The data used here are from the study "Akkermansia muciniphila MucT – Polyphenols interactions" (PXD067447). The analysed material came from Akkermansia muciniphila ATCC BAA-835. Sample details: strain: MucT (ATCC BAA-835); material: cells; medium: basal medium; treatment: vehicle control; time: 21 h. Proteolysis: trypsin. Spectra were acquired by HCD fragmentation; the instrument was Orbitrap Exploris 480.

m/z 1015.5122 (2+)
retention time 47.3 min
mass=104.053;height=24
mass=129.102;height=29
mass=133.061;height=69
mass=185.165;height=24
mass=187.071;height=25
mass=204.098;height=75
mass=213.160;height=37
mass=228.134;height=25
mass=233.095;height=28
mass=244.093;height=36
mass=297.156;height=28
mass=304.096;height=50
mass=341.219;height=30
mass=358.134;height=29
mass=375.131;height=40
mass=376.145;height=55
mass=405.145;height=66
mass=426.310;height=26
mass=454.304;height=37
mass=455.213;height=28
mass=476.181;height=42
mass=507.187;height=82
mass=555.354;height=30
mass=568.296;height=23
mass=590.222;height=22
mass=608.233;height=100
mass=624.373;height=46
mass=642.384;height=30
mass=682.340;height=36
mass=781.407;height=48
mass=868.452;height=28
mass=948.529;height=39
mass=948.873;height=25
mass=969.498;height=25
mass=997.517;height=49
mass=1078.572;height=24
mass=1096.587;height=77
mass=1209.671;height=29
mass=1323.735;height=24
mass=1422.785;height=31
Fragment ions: y1 +N 133.061 | y2 +A 204.098 | y4 +GD 376.145 | y5 +M 507.187 | y6 +T 608.233 | b2 +VL 213.160 | b4 +AG 341.219 | b5 +L 454.304 | b6 +T 555.354 | b7 +S 642.384 | b10 +PEE 997.517 | b11 +V 1096.587 | b12 +L 1209.671 | b14 +NV 1422.785 | y2-NH3 187.071 | y4-H2O 358.134 | y6-H2O 590.222 | b7-H2O 624.373 | b11-H2O 1078.572 | a2 185.165 | a5 426.310 | internal LN 228.134 | internal TM 233.095 | internal GDA 244.093 | internal MGD 304.096 | internal MGDA 375.131 | internal TMGD 405.145 | internal PEEV 455.213 | internal PEEVL 568.296 | internal PEEVLN 682.340 | immonium M 104.053
Likeliest peptide: VLAGLTSPEEVLNVTMGDAN
Certainty: confident, 99%
PTMs: none | Error: +3.0 ppm | Intensity explained: 82% | Cleavages seen: 13 of 19 | Neutral mass: 2029.010 Da | Order taken from the database: V1-L2, A3-G4, P8-E10, N13-V14, G17-D18